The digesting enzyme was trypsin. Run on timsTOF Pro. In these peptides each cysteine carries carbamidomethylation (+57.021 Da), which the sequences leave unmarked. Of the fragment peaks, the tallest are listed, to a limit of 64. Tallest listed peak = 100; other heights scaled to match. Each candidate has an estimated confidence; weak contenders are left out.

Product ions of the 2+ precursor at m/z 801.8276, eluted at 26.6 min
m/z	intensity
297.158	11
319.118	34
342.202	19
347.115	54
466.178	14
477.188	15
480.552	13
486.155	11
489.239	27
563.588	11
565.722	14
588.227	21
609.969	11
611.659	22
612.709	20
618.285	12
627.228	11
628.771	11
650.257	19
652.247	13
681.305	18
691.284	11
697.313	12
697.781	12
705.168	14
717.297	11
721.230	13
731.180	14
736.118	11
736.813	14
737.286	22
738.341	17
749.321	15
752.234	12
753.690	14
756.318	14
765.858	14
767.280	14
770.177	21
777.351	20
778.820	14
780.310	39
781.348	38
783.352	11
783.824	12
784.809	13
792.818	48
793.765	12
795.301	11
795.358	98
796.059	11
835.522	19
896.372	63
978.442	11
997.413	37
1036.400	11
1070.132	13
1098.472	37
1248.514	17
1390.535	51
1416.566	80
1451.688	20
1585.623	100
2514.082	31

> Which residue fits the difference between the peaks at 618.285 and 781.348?
Peak-to-peak difference 163.063; matches tyrosine (Y), residue mass 163.063.

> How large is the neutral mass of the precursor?
Using (m/z − 1.00728) × 2, the mass is 1601.641 Da.

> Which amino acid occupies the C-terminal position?
It is arginine (R).

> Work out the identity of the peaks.
y5 618.285; y6 781.348; y7 896.372; y8 997.413; y9 1098.472; y11^2 628.771; y12 1416.566; b2 347.115; b5-H2O 588.227; a2 319.118; prec-H2O^2 792.818

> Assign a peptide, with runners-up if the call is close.
- WCGTTTDYDAEQR - 99%

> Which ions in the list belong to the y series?
y5, y6, y7, y8, y9, y11 and y12.

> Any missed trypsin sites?
Missed cleavages: none.